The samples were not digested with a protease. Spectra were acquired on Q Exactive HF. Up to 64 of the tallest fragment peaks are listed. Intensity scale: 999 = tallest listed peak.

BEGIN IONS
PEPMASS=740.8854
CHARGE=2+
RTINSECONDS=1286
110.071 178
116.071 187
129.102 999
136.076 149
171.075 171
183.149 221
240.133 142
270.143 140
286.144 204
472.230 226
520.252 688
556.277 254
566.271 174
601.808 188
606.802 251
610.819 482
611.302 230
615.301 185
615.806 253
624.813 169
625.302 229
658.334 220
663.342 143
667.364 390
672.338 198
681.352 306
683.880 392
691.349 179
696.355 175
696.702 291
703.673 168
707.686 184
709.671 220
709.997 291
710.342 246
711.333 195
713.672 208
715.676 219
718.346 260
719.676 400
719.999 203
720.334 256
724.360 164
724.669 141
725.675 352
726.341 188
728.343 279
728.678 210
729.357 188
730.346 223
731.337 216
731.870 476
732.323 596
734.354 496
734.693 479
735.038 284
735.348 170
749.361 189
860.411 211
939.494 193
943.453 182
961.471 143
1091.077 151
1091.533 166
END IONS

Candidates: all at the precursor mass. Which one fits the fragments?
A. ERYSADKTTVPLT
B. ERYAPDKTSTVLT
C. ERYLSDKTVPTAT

B fits best.

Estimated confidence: 95%
Annotated peaks: 520.252 b4 | 732.323 b6 | 731.870 prec-H2O++ | 667.364 y12-H2O++ | 681.352 b12++ | 615.806 b11-H2O++ | 472.230 b8-H2O++ | 860.411 b7 | 672.338 b12-H2O++ | 943.453 b8-H2O | 566.271 b10-H2O++ | 624.813 b11++ | 136.076 imm. Y | 961.471 b8